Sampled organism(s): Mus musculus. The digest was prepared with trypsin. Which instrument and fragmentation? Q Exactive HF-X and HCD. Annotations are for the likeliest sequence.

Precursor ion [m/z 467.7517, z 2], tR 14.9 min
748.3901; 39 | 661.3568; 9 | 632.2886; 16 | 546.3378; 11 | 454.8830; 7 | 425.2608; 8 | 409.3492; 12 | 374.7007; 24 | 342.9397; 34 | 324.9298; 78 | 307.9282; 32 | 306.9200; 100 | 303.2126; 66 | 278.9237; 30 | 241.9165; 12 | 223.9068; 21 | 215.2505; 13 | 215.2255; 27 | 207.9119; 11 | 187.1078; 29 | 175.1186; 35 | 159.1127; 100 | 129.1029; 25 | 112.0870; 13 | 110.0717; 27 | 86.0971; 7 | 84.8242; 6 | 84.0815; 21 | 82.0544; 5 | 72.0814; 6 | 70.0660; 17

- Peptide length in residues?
  The peptide has 8 residues.

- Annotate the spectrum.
  175.1186	y1
303.2126	y2
546.3378	y4
661.3568	y5
748.3901	y6
374.7007	y6++
187.1078	b2
632.2886	b6
159.1127	a2
72.0814	imm(V)
84.0815	imm(K-NH3)
112.0870	imm(R-NH3)

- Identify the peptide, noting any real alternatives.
  SVSDKDKR
Match probability: 99%
Alternative assignments: none

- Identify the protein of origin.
  E3 ubiquitin-protein ligase RBBP6 (Rbbp6, P97868), residues 1001 to 1008.

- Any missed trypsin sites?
  Uncut after K5 and K7; total 2.

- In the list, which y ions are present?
  y1, y2, y4, y5 and y6.

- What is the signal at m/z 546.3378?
  mz=546.3378; ion=y4; description=the last 4 residues (KDKR), charge 1+